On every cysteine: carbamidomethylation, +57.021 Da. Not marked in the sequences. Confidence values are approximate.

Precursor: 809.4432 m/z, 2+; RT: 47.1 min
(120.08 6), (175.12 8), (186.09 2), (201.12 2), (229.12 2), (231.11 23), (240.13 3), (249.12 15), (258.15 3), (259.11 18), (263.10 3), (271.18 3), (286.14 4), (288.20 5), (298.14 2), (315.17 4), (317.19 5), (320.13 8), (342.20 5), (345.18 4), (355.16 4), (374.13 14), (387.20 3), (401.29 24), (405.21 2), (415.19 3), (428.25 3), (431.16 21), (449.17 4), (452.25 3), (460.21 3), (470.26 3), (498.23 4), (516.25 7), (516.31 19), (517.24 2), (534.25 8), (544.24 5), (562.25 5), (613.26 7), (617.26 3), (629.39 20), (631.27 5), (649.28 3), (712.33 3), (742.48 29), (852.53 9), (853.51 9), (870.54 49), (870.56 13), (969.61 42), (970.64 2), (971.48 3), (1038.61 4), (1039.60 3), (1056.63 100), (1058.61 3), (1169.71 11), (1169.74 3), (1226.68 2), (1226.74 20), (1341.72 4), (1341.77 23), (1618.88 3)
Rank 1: EFDGLSVQLLDLIR - 0.99
Modifications: none; Chemical formula: C73H120N18O23; Cleavages seen: 12 of 13; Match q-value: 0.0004; Residues the ladder does not order: E1-F2
Fragment ions:
m/z 120.08: F immonium
m/z 175.12: y1
m/z 201.12: int LS
m/z 229.12: int LD
m/z 240.13: int GLS-H2O
m/z 249.12: a2
m/z 258.15: int GLS
m/z 259.11: b2-H2O
m/z 263.10: int FD
m/z 271.18: y2-NH3
m/z 286.14: int DGL
m/z 288.20: y2
m/z 315.17: int SVQ
m/z 320.13: int FDG
m/z 342.20: int LLD
m/z 374.13: b3-H2O
m/z 401.29: y3
m/z 428.25: int LSVQ
m/z 431.16: b4-H2O
m/z 449.17: b4
m/z 470.26: int QLLD
m/z 516.31: y4
m/z 534.25: a5
m/z 544.24: b5-H2O
m/z 562.25: b5
m/z 629.39: y5
m/z 631.27: b6-H2O
m/z 649.28: b6
m/z 742.48: y6
m/z 852.53: y7-H2O
m/z 853.51: y7-NH3
m/z 870.54: y7
m/z 969.61: y8
m/z 971.48: b9-H2O
m/z 1038.61: y9-H2O
m/z 1039.60: y9-NH3
m/z 1056.63: y9
m/z 1169.74: y10
m/z 1226.74: y11
m/z 1341.77: y12

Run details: The sample was taken from Taenia hydatigena. The study compares the proteomes of two parts of the larval cyst (Cysticercus tenuicollis) of the canine tapeworm Taenia hydatigena: the scolex (CS) and the cyst without the scolex (CWS). The cysts were collected from the mesentery of slaughtered sheep and profiled by label-free LC-MS/MS, with selected proteins validated by Western blotting. Protease used: trypsin. Mass spectrometer: TripleTOF 5600.